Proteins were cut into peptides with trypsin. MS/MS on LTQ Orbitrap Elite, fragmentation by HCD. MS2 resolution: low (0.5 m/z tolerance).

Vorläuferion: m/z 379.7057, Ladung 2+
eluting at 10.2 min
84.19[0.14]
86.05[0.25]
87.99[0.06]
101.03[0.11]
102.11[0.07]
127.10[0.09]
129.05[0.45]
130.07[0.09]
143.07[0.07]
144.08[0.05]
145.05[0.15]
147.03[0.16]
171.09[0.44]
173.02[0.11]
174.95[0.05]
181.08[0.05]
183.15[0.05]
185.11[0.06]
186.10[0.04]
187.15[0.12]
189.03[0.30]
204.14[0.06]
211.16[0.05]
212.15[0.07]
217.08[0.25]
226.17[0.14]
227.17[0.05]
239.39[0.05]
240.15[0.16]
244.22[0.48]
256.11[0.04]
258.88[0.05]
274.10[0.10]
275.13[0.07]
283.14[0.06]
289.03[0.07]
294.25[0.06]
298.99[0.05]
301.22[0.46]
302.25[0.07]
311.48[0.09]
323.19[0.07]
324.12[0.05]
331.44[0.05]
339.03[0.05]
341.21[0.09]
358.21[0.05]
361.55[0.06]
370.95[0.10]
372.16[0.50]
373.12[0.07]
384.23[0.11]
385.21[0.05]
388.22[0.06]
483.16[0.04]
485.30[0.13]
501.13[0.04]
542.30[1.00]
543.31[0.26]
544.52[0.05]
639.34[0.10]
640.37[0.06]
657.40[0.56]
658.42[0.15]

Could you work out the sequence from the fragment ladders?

The 2+ precursor ion, m/z 379.7057, has neutral mass 757.397 Da.

The y series goes from the C-terminus, and its starting value is water plus a proton (19.018):
y1 147.03: +128.01 = K/Q
y2 244.22: +97.19 = P
y3 301.22: +57.00 = G
y4 372.16: +70.94 = A
y5 485.30: +113.14 = L/I
y6 542.30: +57.00 = G
y7 657.40: +115.10 = D
How far from the last y ion to MH+? 101.00 = T

b series, reading in from the N-terminus, initial value a proton (1.007):
b2 217.08: +216.07 = possibly C + L/I, or D + T, or E + S (order not shown)
b3 274.10: +57.02 = G

Peptide match TDGIAGPK; calc. mass 757.397 Da. The steps do not tell L from I or K from Q, so the letters chosen there are not shown by the ladders.

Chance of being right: 99%
Interpreted peaks:
ion	m/z
Imm-L/I	86.05
y1-H2O+	129.05
y1+	147.03
a2+	189.03
b2+	217.08
y2-H2O+	226.17
y2+	244.22
b3-H2O+	256.11
b3+	274.10
y3-H2O+	283.14
y3+	301.22
prec-H2O++	370.95
y4+	372.16
y4+ iso1	373.12
y5+	485.30
y6+	542.30
y6+ iso1	543.31
y7-H2O+	639.34
y7+	657.40
y7+ iso1	658.42